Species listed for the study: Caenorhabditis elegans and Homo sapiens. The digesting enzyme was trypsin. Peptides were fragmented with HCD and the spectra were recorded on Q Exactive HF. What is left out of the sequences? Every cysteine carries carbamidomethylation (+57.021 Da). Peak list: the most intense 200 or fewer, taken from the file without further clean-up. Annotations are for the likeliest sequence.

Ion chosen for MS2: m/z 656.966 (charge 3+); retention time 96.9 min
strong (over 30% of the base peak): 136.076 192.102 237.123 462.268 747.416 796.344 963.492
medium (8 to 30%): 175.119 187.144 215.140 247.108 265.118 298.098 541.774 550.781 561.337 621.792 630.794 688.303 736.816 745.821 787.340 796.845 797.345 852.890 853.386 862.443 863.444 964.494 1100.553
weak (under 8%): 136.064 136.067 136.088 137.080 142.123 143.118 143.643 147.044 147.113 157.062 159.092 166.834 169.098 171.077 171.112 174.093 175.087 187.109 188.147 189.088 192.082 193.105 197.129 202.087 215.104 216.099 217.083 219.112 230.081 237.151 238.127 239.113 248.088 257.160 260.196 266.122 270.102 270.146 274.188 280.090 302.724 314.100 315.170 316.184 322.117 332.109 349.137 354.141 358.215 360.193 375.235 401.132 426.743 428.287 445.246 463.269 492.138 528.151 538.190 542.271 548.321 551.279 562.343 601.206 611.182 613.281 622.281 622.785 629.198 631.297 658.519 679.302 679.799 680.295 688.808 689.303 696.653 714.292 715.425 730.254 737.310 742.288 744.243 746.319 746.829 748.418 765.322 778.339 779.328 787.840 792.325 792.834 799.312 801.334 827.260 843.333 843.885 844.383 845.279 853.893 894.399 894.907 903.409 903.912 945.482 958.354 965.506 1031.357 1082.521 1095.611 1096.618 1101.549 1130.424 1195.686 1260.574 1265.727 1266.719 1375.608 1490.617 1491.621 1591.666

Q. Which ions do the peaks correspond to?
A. 175.119 y1 +R, 274.188 y2 +V, 375.235 y3 +T, 462.268 y4 +S, 561.337 y5 +V, 747.416 y6 +W, 862.443 y7 +D, 963.492 y8 +T, 1100.553 y9 +H, 550.781 y9^2, 1260.574 y10 +C, 630.794 y10^2, 1375.608 y11 +D, 688.303 y11^2, 745.821 y12^2 +D, 796.344 y13^2 +T, 852.890 y14^2 +I, 903.409 y15^2 +T, 265.118 b2 +YT, 257.160 y2-17, 445.246 y4-17, 945.482 y8-18, 541.774 y9-18^2, 621.792 y10-18^2, 622.281 y10-17^2, 679.302 y11-18^2, 679.799 y11-17^2, 736.816 y12-18^2, 787.340 y13-18^2, 843.885 y14-18^2, 894.399 y15-18^2, 247.108 b2-18, 360.193 b3-18, 237.123 a2, 169.098 int(VS-18), 171.077 int(ST-18), 187.109 int(VS), 187.144 int(TI-28), 189.088 int(ST), 197.129 int(TI-18), 215.140 int(TI), 217.083 int(TD), 239.113 int(HT), 270.102 int(CH-28), 298.098 int(CH), 314.100 int(TDD-18), 316.184 int(TIT), 332.109 int(TDD), 354.141 int(HTD), 492.138 int(TDDC), 528.151 int(DDCH), 136.076 immonium Y, 159.092 immonium W, 137.080 immonium Y M+1, 188.147 int(TI-28) M+1, 238.127 a2 M+1, 266.122 b2 M+1, 463.269 y4 M+1, 542.271 y9-18^2 M+1, 551.279 y9^2 M+1, 562.343 y5 M+1, 622.785 y10-17^2 M+1, 631.297 y10^2 M+1, 680.295 y11-17^2 M+1, 688.808 y11^2 M+1, 689.303 y11^2 M+2, 746.319 y12^2 M+1, 748.418 y6 M+1, 787.840 y13-18^2 M+1, 796.845 y13^2 M+1, 797.345 y13^2 M+2, 844.383 y14-18^2 M+1, 853.386 y14^2 M+1, 853.893 y14^2 M+2, 863.444 y7 M+1, 894.907 y15-18^2 M+1, 903.912 y15^2 M+1, 964.494 y8 M+1, 1101.549 y9 M+1

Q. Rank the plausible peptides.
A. YTITDDCHTDWVSTVR
Chance of being right: 99%